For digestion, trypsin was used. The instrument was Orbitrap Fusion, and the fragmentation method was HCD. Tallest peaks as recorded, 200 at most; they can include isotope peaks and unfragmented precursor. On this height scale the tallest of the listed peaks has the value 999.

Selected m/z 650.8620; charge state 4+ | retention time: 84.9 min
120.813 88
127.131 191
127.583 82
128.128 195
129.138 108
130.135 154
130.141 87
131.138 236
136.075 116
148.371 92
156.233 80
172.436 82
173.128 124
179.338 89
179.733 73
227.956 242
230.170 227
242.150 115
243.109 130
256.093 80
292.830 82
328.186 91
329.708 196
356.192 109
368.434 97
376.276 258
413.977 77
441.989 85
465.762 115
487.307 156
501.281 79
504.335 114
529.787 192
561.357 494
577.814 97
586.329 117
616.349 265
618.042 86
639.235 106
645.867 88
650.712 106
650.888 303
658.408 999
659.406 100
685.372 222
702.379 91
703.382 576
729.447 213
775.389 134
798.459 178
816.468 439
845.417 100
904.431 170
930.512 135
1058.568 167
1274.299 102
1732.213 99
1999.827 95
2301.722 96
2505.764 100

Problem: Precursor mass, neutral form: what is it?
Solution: Subtract 1.00728 from the m/z and multiply the result by 4: 2599.419 Da.

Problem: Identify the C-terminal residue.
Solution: Lysine, symbol K.

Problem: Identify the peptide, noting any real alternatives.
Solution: (tmt)-GVTESINQLVDASIQSAPGQK(tmt)
P(correct): 0.95

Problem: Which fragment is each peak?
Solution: 127.131 = tag reporter, 128.128 = tag reporter, 129.138 = tag reporter, 130.135 = tag reporter, 130.141 = tag reporter, 131.138 = tag reporter, 230.170 = tag ion, 242.150 = internal QL, 243.109 = internal NQ, 328.186 = internal LVD, 329.708 = y4 2+, 356.192 = internal INQ, 376.276 = y1, 487.307 = b3, 504.335 = y2, 561.357 = y3, 616.349 = b4, 658.408 = y4, 659.406 = y4 isotope, 685.372 = b5-H2O, 703.382 = b5, 729.447 = y5, 798.459 = b6-H2O, 816.468 = b6, 930.512 = b7, 1058.568 = b8